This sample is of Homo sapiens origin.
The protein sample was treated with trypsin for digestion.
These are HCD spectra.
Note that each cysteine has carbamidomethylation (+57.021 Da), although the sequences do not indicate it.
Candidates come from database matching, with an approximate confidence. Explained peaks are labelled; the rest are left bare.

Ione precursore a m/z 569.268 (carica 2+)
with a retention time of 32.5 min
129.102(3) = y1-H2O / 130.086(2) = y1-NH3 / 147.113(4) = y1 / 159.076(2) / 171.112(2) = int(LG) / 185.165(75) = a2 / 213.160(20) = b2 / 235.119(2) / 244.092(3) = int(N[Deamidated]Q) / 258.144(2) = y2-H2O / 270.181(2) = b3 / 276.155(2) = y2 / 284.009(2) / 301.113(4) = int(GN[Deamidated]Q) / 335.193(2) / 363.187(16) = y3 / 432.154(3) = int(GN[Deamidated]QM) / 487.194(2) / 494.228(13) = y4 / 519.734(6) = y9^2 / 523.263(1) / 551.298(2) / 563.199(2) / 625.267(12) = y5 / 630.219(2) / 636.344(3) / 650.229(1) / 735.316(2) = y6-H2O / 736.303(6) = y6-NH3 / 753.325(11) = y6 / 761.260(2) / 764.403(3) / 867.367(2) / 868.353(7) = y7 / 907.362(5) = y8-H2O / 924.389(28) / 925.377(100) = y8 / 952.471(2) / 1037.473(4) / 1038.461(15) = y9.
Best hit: VLGN[Deamidated]QMMSEK
Est. probability: 0.99
Elemental formula: C46H80N12O17S2 | Matched intensity: 83% | Protein match: Rho GTPase-activating protein 19 (ARHGAP19, Q14CB8) | Organism: Homo sapiens | Observed mass: 1136.521 Da | Stretches of unproven order: none